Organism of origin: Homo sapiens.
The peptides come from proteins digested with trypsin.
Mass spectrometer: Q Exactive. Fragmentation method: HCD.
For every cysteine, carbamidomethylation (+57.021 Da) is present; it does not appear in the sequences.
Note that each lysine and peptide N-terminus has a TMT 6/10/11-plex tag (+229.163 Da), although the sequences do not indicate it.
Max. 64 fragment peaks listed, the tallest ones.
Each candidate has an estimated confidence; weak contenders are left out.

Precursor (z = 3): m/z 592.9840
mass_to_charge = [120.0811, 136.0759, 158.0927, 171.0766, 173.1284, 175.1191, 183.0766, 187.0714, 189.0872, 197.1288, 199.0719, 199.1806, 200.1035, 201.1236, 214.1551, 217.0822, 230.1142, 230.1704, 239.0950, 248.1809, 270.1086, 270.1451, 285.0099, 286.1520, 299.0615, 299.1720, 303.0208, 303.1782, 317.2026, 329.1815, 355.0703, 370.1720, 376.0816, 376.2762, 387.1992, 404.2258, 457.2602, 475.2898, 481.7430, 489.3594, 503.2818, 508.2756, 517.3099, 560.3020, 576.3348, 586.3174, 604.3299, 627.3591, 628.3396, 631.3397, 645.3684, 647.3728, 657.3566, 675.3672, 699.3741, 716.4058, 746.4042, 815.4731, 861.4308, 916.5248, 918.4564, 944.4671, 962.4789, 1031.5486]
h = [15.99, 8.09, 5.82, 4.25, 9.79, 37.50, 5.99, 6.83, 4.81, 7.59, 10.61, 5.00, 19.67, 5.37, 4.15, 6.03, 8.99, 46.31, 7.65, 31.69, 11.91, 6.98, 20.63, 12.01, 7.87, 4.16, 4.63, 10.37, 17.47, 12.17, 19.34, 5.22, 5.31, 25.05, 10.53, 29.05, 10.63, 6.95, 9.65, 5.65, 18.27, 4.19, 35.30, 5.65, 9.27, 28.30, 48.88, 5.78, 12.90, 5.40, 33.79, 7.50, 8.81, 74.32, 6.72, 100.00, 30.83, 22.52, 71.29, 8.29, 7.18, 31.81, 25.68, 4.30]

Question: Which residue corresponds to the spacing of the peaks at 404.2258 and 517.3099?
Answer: Subtraction gives 113.0841, which matches the residue mass of leucine or isoleucine (L/I) (113.0841).

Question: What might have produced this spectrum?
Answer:
- SWTAADTVAQITQR, probability 99%

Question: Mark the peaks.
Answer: 716.4058 y6, 675.3672 b4, 861.4308 b6, 604.3299 b3, 230.1704 intact tag, 175.1191 y1, 517.3099 y4, 645.3684 y5, 944.4671 b7-H2O, 746.4042 b5, 404.2258 y3, 586.3174 b3-H2O, 962.4789 b7, 815.4731 y7, 200.1035 int. AQ, 503.2818 b2, 317.2026 b1, 628.3396 y5-NH3, 286.1520 y2-NH3, 199.0719 int. DT-H2O, 387.1992 y3-NH3, 303.1782 y2, 173.1284 int. TV-CO, 576.3348 a3, 230.1142 int. TQ, 657.3566 b4-H2O, 916.5248 y8, 647.3728 a4, 475.2898 a2, 187.0714 int. AD, 699.3741 y6-NH3, 217.0822 int. DT, 158.0927 y1-NH3, 627.3591 y5-H2O, 201.1236 int. TV, 189.0872 int. DT-CO, 1031.5486 y9, 299.1720 int. VAQ

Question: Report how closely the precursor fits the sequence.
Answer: Error in ppm: -3.8 (calculated m/z 592.9862).

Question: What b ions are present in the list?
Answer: b1, b2, b3, b4, b5, b6 and b7.

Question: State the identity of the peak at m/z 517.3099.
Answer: The peak at m/z 517.3099 belongs to y4, i.e. the last 4 residues (ITQR), charge 1+.

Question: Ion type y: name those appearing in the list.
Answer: y1, y2, y3, y4, y5, y6, y7, y8 and y9.